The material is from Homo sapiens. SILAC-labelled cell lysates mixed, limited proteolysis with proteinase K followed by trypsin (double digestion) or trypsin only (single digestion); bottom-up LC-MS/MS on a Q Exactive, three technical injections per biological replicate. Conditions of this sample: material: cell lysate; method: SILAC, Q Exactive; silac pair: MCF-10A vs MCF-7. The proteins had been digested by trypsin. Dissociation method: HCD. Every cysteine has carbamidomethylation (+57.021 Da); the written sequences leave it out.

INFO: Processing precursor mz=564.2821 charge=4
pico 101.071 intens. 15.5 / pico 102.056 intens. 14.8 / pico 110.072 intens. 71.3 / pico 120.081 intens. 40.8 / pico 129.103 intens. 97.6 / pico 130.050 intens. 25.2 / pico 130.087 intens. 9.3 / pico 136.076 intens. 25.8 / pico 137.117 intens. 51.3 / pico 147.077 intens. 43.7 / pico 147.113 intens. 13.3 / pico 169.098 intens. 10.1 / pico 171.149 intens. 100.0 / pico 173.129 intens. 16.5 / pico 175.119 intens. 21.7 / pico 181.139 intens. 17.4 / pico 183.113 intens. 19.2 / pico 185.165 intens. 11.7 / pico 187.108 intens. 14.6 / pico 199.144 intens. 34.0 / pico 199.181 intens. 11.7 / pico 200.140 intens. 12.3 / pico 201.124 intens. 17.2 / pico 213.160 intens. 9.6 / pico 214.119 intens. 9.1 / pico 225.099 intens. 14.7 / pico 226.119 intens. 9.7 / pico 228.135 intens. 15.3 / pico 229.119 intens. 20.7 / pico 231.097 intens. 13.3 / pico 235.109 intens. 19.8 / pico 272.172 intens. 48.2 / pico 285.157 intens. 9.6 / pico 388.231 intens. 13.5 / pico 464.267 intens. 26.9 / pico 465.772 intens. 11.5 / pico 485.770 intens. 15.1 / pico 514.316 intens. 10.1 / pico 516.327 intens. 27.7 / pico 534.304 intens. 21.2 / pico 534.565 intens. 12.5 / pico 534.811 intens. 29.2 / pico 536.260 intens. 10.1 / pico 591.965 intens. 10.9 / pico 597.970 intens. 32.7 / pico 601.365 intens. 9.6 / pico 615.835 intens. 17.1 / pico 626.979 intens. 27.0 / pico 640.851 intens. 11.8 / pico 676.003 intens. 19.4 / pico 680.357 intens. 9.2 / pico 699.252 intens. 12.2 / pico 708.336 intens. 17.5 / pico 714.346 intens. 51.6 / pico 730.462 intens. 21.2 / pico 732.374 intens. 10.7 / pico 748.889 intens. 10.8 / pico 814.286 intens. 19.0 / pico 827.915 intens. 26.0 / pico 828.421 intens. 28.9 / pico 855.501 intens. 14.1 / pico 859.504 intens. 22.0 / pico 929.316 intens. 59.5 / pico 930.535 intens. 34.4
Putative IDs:
#1 LN[Deamidated]FSHGTHEYHAETIKNVR (98%)
Modified residues: deamidation on N2; Calculated monoisotopic mass: 2253.0927 Da; Cleavages seen: 15 of 18; Protein match: Pyruvate kinase PKM (PKM, P14618); Organism: Homo sapiens; Order not shown by the fragments: G6-T7, T14-I15, N17-V18
Labelled peaks:
* 175.119 = y1
* 388.231 = y3
* 516.327 = y4
* 730.462 = y6
* 859.504 = y7
* 930.535 = y8
* 465.772 = y8++
* 534.304 = y9++
* 615.835 = y10++
* 680.357 = y11++
* 748.889 = y12++
* 827.915 = y14++
* 597.970 = y15+++
* 626.979 = y16+++
* 676.003 = y17+++
* 714.346 = y18+++
* 229.119 = b2
* 201.124 = a2
* 102.056 = Imm-E
* 110.072 = Imm-H
* 120.081 = Imm-F
* 136.076 = Imm-Y
* 828.421 = y14++ 13C